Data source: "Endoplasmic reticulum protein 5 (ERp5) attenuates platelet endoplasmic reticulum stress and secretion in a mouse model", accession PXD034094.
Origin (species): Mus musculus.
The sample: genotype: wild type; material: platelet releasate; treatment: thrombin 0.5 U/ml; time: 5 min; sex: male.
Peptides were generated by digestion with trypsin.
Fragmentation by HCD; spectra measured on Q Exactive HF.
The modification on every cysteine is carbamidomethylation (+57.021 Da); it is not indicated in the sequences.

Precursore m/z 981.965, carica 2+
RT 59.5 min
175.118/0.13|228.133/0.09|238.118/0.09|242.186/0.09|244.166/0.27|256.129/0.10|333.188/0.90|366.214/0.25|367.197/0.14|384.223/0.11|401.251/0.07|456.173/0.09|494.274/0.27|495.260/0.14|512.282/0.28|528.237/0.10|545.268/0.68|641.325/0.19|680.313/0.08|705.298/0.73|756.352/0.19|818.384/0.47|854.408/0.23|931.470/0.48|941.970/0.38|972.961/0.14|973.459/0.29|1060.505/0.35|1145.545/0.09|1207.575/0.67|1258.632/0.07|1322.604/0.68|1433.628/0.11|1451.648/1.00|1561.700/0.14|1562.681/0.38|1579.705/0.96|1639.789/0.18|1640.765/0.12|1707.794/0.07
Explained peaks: 175.118: y1; 333.188: y3; 545.268: y5; 705.298: y6; 818.384: y7; 931.470: y8; 1060.505: y9; 1207.575: y10; 1322.604: y11; 1451.648: y12; 1579.705: y13; 1707.794: y14; 854.408: y14++; 256.129: b2; 384.223: b3; 512.282: b4; 641.325: b5; 756.352: b6; 1145.545: b9; 1258.632: b10; 528.237: y5-NH3; 1433.628: y12-H2O; 1561.700: y13-H2O; 1562.681: y13-NH3; 238.118: b2-H2O; 366.214: b3-H2O; 367.197: b3-NH3; 494.274: b4-H2O; 495.260: b4-NH3; 228.133: a2; 972.961: precursor-H2O++; 973.459: precursor-NH3++; 242.186: internal LK
ID: [Formyl]-NLKQEDFELLCPDGTR
Confidence: 85%
Competing matches: n/a
Modifications: formylation on the N-terminus; Formula: C83H131N23O30S; Intensity explained: 90%; Bonds covered: 12 of 15; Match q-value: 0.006